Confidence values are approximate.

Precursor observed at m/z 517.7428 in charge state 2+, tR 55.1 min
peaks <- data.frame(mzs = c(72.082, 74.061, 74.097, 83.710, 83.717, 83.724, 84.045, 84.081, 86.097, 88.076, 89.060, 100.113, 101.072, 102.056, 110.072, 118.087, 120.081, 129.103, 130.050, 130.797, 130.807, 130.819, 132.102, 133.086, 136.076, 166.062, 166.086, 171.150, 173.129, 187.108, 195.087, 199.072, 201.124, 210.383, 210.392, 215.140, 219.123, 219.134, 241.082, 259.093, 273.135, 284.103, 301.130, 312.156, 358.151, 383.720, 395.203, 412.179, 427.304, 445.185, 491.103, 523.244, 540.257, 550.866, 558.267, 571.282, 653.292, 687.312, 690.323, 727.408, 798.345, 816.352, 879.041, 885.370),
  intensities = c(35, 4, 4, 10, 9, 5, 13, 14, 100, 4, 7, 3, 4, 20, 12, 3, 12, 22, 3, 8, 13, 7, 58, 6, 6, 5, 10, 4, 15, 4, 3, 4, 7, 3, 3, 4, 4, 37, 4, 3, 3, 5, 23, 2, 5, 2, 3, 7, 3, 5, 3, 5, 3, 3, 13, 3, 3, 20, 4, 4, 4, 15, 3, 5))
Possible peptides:
  YHGSLEESL - high
Modified residues: none; Molecular formula: C45H67N11O17; Mass error: -0.6 ppm; Intensity explained: 57%; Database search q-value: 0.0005; From protein: Transcription factor HIVEP2 (HIVEP2, P31629); Position in protein: 311-319; Measured neutral mass: 1033.471 Da
Marked peaks: 132.102 (y_1); 219.134 (y_2); 301.130 (b_2); 358.151 (b_3); 445.185 (b_4); 558.267 (b_5); 687.312 (b_6); 816.352 (b_7); 201.124 (y_2-H2O); 540.257 (b_5-H2O); 798.345 (b_7-H2O); 885.370 (b_8-H2O); 273.135 (a_2); 195.087 (internal HG); 241.082 (internal EE-H2O); 259.093 (internal EE); 395.203 (internal HGSL); 84.045 (Imm-E-H2O); 86.097 (Imm-L/I); 102.056 (Imm-E); 110.072 (Imm-H); 136.076 (Imm-Y)

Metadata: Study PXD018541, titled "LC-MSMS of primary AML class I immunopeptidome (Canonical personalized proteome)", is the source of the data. The sample under study is from Homo sapiens. Recorded for this sample: material: leukemic blasts; clinical group: acute myeloid leukemia; extract: MHC class I peptides. Digestion: none; peptides measured without protease treatment. Measurements were performed with Q Exactive HF as the instrument.